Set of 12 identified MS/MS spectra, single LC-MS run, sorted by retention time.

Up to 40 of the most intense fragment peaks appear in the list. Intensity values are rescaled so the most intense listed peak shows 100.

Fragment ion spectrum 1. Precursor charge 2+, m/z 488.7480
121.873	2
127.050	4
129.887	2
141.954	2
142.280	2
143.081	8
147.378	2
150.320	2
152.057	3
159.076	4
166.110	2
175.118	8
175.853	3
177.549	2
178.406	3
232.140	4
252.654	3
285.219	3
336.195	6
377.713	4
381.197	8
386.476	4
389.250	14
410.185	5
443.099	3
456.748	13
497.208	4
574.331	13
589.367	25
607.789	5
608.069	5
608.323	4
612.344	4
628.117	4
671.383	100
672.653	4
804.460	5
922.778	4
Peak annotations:
y1 +R: 175.12
y2 +G: 232.14
y6: 574.33
y7 +P: 671.38
y7++: 336.20
b2 +TG: 159.08
precursor-CH4SO++: 456.75
int(AA): 143.08
Call: TGM[+15.9949]PSAAIGR
Certainty: 99%
Molecular formula: C39H69N13O14S; Bonds covered: 5 of 9; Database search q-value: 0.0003

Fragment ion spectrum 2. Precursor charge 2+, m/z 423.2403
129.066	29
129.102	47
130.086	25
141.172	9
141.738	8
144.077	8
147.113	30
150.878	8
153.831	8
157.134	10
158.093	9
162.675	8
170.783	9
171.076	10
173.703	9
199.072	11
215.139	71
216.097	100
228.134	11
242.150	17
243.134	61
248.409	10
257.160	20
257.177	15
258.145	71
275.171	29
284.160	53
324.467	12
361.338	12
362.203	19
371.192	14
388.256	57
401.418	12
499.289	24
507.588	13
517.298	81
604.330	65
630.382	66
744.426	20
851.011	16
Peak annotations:
y1 +K: 147.11
y2 +Q: 275.17
y3 +I: 388.26
y4 +E: 517.30
y5 +I: 630.38
y6 +N: 744.43
b2 +TN: 216.10
y1-H2O: 129.10
y1-NH3: 130.09
y2-H2O: 257.16
y2-NH3: 258.15
y4-H2O: 499.29
b2-NH3: 199.07
int(IE-CO): 215.14
int(NI): 228.13
int(IQ): 242.15
int(IE): 243.13
int(EIQ): 371.19
Call: TNIEIQK
Certainty: 99%
Molecular formula: C36H64N10O13; Bonds covered: 6 of 6; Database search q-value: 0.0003

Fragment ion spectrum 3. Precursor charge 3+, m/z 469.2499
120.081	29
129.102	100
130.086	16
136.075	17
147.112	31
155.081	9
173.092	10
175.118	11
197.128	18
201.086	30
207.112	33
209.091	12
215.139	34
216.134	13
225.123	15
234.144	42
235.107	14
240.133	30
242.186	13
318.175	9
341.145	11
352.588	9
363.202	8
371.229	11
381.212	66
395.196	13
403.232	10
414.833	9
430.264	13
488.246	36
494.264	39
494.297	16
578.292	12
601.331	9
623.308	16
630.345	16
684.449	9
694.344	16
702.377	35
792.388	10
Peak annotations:
y1 +K: 147.11
y2 +S: 234.14
y3 +F: 381.21
y4 +I: 494.30
b2 +IK: 242.19
b3 +E: 371.23
y1-H2O: 129.10
y1-NH3: 130.09
y2-H2O: 216.13
y3-H2O: 363.20
y7-NH3: 792.39
b6-NH3: 694.34
b10-NH3++: 578.29
int(PEN): 341.15
imm. F: 120.08
Call: IKEPENSNIFSK
Certainty: 99%
Molecular formula: C62H100N16O21; Bonds covered: 6 of 11; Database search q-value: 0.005

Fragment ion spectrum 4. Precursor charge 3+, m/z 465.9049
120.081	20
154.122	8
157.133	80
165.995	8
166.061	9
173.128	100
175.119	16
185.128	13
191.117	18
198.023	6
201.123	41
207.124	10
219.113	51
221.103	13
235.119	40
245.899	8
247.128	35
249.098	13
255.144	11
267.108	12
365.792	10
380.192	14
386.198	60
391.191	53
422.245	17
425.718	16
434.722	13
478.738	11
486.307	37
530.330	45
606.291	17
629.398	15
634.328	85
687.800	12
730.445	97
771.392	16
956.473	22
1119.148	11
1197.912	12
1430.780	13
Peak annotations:
y1 +R: 175.12
y6: 634.33
y7 +H: 771.39
y7++: 386.20
y8++ +P: 434.72
y11++ +LDD: 606.29
b2 +AI: 185.13
y2-NH3: 255.14
y8-H2O++: 425.72
a2: 157.13
imm. F: 120.08
Call: AILDDPHGGFTPR
Certainty: 90%
Molecular formula: C62H94N18O19; Bonds covered: 5 of 12; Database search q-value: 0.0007

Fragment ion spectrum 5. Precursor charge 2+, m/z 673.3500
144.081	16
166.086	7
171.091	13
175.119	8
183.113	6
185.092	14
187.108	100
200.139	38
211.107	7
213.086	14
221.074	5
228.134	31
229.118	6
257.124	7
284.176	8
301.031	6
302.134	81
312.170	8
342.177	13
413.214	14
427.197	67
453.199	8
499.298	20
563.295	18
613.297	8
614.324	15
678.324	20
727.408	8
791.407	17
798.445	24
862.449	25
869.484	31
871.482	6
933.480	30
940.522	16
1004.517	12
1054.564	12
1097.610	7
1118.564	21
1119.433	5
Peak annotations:
y1 +R: 175.12
y5: 563.30
y6 +D: 678.32
y7 +I: 791.41
y8 +A: 862.45
y9 +A: 933.48
y10 +A: 1004.52
y11 +N: 1118.56
b2 +NL: 228.13
b3 +N: 342.18
b4 +A: 413.21
y5-CH4SO: 499.30
y6-CH4SO: 614.32
y7-CH4SO: 727.41
y8-CH4SO: 798.45
y9-CH4SO: 869.48
y10-CH4SO: 940.52
y11-CH4SO: 1054.56
b2-NH3: 211.11
a2: 200.14
int(NAA): 257.12
Call: NLNAAAIDGIM[+15.9949]AR
Certainty: 99%
Molecular formula: C55H96N18O19S; Bonds covered: 8 of 12; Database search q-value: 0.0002

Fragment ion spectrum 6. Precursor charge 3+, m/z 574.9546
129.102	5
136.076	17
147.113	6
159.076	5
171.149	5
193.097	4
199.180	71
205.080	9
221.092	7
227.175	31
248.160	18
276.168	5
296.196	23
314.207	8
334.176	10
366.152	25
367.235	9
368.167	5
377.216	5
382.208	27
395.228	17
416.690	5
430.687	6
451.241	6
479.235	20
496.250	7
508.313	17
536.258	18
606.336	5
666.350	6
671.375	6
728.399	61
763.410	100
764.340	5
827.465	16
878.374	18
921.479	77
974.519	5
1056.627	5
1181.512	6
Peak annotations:
y1 +K: 147.11
y2 +T: 248.16
y3 +F: 395.23
y4 +L: 508.31
y5 +Y: 671.38
y6 +G: 728.40
y7 +V: 827.47
b4: 366.15
b5 +L: 479.24
b6 +G: 536.26
y1-H2O: 129.10
y3-H2O: 377.22
b10-H2O: 878.37
a5: 451.24
int(GYL): 334.18
imm. Y: 136.08
Call: HGGNLGTDGSVGYLFTK
Certainty: 99%
Molecular formula: C76H115N21O25; Bonds covered: 10 of 16; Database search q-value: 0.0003
Another precursor seems to contribute: LLSAPGLGYTR (2+), giving b2 227.18, y2 276.17, b3 314.21, y4 496.25, y7 763.41, y9 921.48

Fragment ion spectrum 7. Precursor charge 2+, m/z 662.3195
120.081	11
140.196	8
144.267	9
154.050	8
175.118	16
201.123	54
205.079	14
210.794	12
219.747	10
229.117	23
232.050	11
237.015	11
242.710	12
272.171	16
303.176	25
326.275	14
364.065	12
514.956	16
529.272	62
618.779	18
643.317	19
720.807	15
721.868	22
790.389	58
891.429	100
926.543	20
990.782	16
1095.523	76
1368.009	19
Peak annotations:
y1 +R: 175.12
y2 +Q: 303.18
y4 +PE: 529.27
y5 +N: 643.32
y6 +F: 790.39
y7 +T: 891.43
y9 +GF: 1095.52
b2 +VE: 229.12
a2: 201.12
imm. F: 120.08
Call: VEGFTFNPEQR
Certainty: 99%
Molecular formula: C59H86N16O19; Bonds covered: 7 of 10; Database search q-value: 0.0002

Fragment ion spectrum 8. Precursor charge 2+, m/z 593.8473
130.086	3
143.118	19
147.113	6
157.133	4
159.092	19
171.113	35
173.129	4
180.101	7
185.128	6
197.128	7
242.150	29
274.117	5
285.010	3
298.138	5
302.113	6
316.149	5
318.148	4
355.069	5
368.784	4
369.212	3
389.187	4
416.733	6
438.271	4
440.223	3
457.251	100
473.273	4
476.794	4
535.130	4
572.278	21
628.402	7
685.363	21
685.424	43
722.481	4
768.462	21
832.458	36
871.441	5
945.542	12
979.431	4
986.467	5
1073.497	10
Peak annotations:
y1 +K: 147.11
y6: 628.40
y7 +G: 685.42
y8 +M[+15.9949]: 832.46
y8++: 416.73
y9 +I: 945.54
y9++: 473.27
b2 +GL: 171.11
b3 +A: 242.15
y1-NH3: 130.09
y8-CH4SO: 768.46
b5-CH4SO: 438.27
a2: 143.12
int(LA-CO): 157.13
int(LA): 185.13
int(IM[+15.9949]G): 318.15
int(PGTL): 369.21
int(AIM[+15.9949]G): 389.19
Call: GLAIM[+15.9949]GPGTLIK
Certainty: 99%
Molecular formula: C53H95N13O15S; Bonds covered: 6 of 11; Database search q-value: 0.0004

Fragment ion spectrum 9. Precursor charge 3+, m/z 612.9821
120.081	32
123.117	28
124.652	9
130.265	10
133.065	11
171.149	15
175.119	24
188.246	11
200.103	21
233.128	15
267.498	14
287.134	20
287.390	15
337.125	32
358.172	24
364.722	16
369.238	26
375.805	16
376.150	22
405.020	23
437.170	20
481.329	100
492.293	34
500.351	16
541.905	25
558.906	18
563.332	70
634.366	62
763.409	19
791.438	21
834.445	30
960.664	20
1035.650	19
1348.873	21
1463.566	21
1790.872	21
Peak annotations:
y1 +R: 175.12
y4 +GFL: 492.29
y5 +A: 563.33
y6 +A: 634.37
y7 +E: 763.41
y8 +A: 834.45
b3 +SAQ: 287.13
b4 +A: 358.17
int(AGA): 200.10
imm. F: 120.08
Call: SAQAIGEFAGAAEAAGFLR
Certainty: 90%
Molecular formula: C81H125N23O26; Bonds covered: 8 of 18; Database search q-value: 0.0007

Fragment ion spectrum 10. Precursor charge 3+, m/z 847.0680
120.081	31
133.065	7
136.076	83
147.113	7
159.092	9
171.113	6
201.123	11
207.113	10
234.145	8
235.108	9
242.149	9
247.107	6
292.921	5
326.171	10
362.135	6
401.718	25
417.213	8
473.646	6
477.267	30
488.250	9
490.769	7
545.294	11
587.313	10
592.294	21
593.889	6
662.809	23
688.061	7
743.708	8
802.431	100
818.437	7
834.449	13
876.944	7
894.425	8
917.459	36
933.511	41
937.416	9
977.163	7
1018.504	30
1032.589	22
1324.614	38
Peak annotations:
y1 +K: 147.11
y2 +S: 234.15
y5 +GSV: 477.27
y6 +D: 592.29
y8 +PI: 802.43
y8++: 401.72
y9 +D: 917.46
y10 +T: 1018.50
b2 +LG: 171.11
b3 +A: 242.15
b5-H2O: 488.25
b6-H2O: 587.31
int(TV): 201.12
int(AY-CO): 207.11
int(AY): 235.11
int(DPI): 326.17
imm. F: 120.08
imm. Y: 136.08
Call: LGAYTVAYADDFAYTDPIDGSVSK
Certainty: 90%
Molecular formula: C115H167N25O40; Bonds covered: 9 of 23; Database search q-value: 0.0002

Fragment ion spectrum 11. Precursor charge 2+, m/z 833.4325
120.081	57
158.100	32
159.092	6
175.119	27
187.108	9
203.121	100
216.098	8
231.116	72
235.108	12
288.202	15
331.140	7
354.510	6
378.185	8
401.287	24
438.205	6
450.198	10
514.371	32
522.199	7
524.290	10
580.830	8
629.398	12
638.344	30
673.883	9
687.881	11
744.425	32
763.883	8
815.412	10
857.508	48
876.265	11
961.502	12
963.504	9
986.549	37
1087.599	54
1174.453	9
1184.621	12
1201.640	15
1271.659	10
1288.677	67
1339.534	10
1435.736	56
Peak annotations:
y1 +R: 175.12
y2 +I: 288.20
y3 +I: 401.29
y4 +L: 514.37
y5 +D: 629.40
y6 +D: 744.43
y7 +L: 857.51
y8 +E: 986.55
y9 +T: 1087.60
y10 +N: 1201.64
y11 +S: 1288.68
y12 +F: 1435.74
b2 +MV: 231.12
b3 +F: 378.19
y10-NH3: 1184.62
y11-NH3: 1271.66
a2: 203.12
int(NT): 216.10
int(FS): 235.11
int(FSNT): 450.20
imm. F: 120.08
Call: MVFSNTELDDLIIR
Certainty: 99%
Molecular formula: C73H120N18O24S; Bonds covered: 12 of 13; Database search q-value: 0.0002

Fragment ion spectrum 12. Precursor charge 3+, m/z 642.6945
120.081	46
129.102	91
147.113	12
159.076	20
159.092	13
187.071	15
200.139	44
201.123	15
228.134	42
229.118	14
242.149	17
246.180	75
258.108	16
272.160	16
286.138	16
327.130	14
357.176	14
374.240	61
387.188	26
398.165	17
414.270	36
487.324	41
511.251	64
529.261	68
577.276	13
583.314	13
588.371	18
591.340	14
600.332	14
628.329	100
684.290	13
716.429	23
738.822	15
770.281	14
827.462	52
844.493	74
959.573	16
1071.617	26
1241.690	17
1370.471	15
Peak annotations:
y2 +KV: 246.18
y4 +GA: 374.24
y5 +L: 487.32
y6 +T: 588.37
y7 +Q: 716.43
y8 +Q: 844.49
y10 +NI: 1071.62
b2 +TG: 159.08
b3 +L: 272.16
b4 +D: 387.19
b6 +AA: 529.26
b7 +V: 628.33
y8-NH3: 827.46
y11-H2O++: 591.34
b6-H2O: 511.25
a7: 600.33
int(DA): 187.07
int(AK): 200.14
int(LD-CO): 201.12
int(VQ): 228.13
int(LD): 229.12
int(IQ): 242.15
int(DAA): 258.11
int(GLD): 286.14
int(GLDA): 357.18
Call: TGLDAAVVQNIQQTLGAKV
Certainty: 99%
Molecular formula: C83H144N24O28; Bonds covered: 12 of 18; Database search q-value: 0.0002

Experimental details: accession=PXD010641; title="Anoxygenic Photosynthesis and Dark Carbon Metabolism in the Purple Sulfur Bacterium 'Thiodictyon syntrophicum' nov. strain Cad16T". The biological source of the sample is Candidatus Thiodictyon syntrophicum str. Cad16. Experimental condition: strain: Cad16T; genome: GCA_002813775.1; material: cells from in situ dialysis bag culture; medium: autotrophic Pfennig's medium II; setting: Lake Cadagno chemocline, in situ. Enzymatic digestion was performed using trypsin. Fragment spectra were generated by HCD and measured on Q Exactive.